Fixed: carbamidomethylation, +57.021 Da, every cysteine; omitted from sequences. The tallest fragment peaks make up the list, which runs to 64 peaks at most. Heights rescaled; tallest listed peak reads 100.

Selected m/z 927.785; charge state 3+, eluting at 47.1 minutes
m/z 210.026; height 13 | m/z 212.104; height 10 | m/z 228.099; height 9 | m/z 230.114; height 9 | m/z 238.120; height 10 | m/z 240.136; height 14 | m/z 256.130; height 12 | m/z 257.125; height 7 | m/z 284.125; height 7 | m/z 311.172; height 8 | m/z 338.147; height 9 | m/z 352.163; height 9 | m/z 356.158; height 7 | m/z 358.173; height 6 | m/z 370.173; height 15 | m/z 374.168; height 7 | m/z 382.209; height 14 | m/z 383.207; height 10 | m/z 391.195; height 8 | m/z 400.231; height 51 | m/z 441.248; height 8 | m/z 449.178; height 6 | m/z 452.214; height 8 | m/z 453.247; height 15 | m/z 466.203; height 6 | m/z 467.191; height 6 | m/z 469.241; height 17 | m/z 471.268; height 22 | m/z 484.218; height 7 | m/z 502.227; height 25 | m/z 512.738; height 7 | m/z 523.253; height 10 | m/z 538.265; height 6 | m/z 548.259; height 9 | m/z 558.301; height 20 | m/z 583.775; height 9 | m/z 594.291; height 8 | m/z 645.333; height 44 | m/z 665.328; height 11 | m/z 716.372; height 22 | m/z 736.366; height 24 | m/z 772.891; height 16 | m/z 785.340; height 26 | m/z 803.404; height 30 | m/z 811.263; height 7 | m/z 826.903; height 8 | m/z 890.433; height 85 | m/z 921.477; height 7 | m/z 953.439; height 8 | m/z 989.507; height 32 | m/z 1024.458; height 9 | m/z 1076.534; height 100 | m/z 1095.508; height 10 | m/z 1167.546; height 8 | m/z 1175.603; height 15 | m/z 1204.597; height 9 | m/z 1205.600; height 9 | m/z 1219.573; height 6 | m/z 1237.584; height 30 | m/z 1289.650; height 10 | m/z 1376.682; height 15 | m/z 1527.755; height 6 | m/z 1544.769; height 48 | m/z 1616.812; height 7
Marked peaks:
400.231,y4
471.268,y5
558.301,y6
645.333,y7
716.372,y8
803.404,y9
890.433,y10
989.507,y11
1076.534,y12
1175.603,y13
1289.650,y14
1376.682,y15
1544.769,y17
772.891,y17 2+
1204.597,y27 2+
374.168,b4
502.227,b5
785.340,b8
953.439,b10
1095.508,b12
1237.584,b14
383.207,y4-NH3
1527.755,y17-NH3
228.099,b3-H2O
356.158,b4-H2O
484.218,b5-H2O
1219.573,b14-H2O
212.104,internal-TQ-H2O
230.114,internal-TQ
238.120,internal-PAS-H2O
240.136,internal-APA
256.130,internal-PAS
257.125,internal-QQ
284.125,internal-PDA
311.172,internal-APAA
358.173,internal-TQQ
370.173,internal-PASN
382.209,internal-PAAAA
452.214,internal-PDAPA
453.247,internal-PAAAAA
469.241,internal-PASNV
523.253,internal-PDAPAA
Best match: GSTQQPDAPAAAAAPASNVSVSSASSAPAGR, very strong, 99%
Mods: none
Calculated monoisotopic mass: 2780.3325 Da
Share of listed intensity explained: 81%
Bond coverage: 18 of 30
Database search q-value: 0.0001
Order taken from the database: G1-Q4, P6-A8, P9-A10, P15-A16, P28-R31

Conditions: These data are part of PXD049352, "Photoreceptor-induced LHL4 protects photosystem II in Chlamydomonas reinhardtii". Species: Chlamydomonas reinhardtii. The study examines how the LHC-like protein LHL4, induced by UV-B and blue light photoreceptor signalling in Chlamydomonas reinhardtii, protects photosystem II under light stress. Crosslinking mass spectrometry was applied to LHL4-containing blue native gel bands from thylakoids to map its interaction with monomeric photosystem II core complexes. Digestion: trypsin. The instrument was Orbitrap Exploris 480.